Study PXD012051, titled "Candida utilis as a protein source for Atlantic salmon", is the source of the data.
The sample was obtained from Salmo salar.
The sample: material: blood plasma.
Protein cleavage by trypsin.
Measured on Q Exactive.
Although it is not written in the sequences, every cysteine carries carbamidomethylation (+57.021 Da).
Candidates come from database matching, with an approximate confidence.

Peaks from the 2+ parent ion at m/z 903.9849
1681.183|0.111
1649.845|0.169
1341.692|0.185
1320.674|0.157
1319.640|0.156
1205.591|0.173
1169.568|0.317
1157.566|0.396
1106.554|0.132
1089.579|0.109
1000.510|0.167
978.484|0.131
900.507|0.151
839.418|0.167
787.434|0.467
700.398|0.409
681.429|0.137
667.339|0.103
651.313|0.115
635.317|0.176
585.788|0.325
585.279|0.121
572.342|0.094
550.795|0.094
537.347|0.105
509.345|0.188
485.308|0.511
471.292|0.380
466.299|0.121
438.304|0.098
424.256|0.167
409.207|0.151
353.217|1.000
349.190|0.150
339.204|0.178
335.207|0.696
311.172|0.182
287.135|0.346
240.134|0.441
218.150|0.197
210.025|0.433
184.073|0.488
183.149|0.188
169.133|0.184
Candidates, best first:
1. [Gln->pyro-Glu]-QKLLALYETISQAM[Oxidation]KA: 0.90
Precursor error: -2.5 ppm
Share of listed intensity explained: 39%
Measured neutral mass: 1805.955 Da
Peak identities:
  218.150 y2+
  651.313 y6+
  1157.566 y10+
  1341.692 y12+
  240.134 b2+
  353.217 b3+
  466.299 b4+
  537.347 b5+
  700.398 y7-CH4SO+
  335.207 b3-H2O+
  509.345 a5+
  287.135 int(SQA)